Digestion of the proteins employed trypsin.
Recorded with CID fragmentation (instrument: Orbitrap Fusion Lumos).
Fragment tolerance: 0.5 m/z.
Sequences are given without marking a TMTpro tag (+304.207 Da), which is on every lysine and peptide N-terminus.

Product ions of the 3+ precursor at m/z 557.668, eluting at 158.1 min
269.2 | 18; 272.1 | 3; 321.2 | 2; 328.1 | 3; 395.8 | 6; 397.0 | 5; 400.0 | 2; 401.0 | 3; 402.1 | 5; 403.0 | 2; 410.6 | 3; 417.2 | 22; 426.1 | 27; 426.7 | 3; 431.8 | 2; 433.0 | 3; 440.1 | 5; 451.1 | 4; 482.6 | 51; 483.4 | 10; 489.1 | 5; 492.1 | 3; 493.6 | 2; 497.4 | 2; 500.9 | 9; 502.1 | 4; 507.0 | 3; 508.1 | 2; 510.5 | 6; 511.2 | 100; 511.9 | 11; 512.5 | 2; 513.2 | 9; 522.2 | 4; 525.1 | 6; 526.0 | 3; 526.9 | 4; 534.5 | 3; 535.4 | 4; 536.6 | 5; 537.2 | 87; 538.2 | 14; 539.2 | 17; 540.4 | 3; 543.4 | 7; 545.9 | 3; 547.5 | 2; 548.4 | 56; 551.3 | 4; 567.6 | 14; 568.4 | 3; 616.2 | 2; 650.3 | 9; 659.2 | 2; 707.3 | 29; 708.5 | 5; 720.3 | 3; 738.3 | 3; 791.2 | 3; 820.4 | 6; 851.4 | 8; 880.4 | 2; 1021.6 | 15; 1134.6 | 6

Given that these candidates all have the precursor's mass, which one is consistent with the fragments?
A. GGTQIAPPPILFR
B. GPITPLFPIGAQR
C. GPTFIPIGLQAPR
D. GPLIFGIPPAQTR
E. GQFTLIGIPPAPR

The answer is E. b and y ions with a match: 2 for A, 2 for B, 7 for C, 1 for D and 12 for E.

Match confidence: 99%
Assignments:
| m/z | ion |
|---|---|
| 269.2 | y5++ |
| 272.1 | y2 |
| 426.1 | b5++ |
| 482.6 | b6++ |
| 511.2 | b7++ |
| 537.2 | y5 |
| 538.2 | y5 isotope |
| 567.6 | b8++ |
| 616.2 | b9++ |
| 650.3 | y6 |
| 707.3 | y7 |
| 708.5 | y7 isotope |
| 720.3 | b4-H2O |
| 738.3 | b4 |
| 820.4 | y8 |
| 851.4 | b5 |
| 1021.6 | b7 |
| 1134.6 | b8 |